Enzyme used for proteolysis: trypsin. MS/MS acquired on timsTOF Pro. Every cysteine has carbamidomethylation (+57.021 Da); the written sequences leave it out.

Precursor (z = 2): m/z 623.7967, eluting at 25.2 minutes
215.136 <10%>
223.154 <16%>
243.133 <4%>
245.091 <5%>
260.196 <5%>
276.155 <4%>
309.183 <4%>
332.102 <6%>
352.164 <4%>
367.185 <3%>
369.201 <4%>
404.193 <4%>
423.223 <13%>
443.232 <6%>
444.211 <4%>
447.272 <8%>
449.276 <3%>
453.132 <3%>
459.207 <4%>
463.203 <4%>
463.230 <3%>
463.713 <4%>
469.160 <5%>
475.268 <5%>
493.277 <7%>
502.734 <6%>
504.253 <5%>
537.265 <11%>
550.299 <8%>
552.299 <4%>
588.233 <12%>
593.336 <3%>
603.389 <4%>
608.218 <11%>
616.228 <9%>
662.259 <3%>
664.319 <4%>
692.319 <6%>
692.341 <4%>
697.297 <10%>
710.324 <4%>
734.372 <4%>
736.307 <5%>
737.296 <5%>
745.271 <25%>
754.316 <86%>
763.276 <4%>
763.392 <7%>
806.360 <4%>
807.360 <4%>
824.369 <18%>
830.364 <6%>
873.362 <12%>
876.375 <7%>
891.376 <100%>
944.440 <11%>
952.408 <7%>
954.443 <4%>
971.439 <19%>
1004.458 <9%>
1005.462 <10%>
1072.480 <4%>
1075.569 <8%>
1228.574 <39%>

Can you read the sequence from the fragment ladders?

The precursor's neutral mass is 1245.579 Da, given m/z 623.7967 and charge 2+.

y series, C-terminal residue first, counted from water plus a proton (19.018):
y2 276.155: +257.137 = a gap that may be E + K, or R + T (this step gives no order)
y3 423.223: +147.068 = F
y4 537.265: +114.042 = N
y5 697.297: +160.032 = C(+57.02)
y6 754.316: +57.019 = G
y7 891.376: +137.060 = H
y8 1004.458: +113.082 = L/I
The gap from the last y ion to the whole peptide (MH+) is 242.13, which corresponds to a gap that may be E + L/I, or K + N (this step gives no order)

We read the b series from the N-terminus, starting from a proton (1.007):
b2 243.133: +242.126 = a gap that may be E + L/I, or K + N (this step gives no order)
b4 493.277: +250.144 = a gap that may be H + L/I (this step gives no order)
b5 550.299: +57.022 = G
b6 710.324: +160.025 = C(+57.02)
b7 824.369: +114.045 = N
b8 971.439: +147.070 = F
MH+ less water exceeds the last b ion by 257.14, corresponding to a gap that may be E + K, or R + T (this step gives no order)

These steps get as far as (242.126 Da)LHGCNF(257.137 Da), leaving the gaps open. Any L could be I.

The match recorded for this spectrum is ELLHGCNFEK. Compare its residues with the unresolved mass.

EL accounts for the 242.126 gap (calc. 242.127).
EK accounts for the 257.137 gap (calc. 257.138).
The peptide's calculated mass is 1245.581 Da.

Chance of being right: 99%
Labelled peaks: 215.136: a2 | 243.133: b2 | 276.155: y2 | 332.102: GCN internal | 423.223: y3 | 469.160: HGCN internal | 475.268: b4-H2O | 493.277: b4 | 502.734: y8^2+ | 537.265: y4 | 550.299: b5 | 692.319: b6-H2O | 697.297: y5 | 710.324: b6 | 736.307: y6-H2O | 737.296: y6-NH3 | 754.316: y6 | 806.360: b7-H2O | 824.369: b7 | 873.362: y7-H2O | 891.376: y7 | 971.439: b8 | 1004.458: y8 | 1005.462: y8 M+1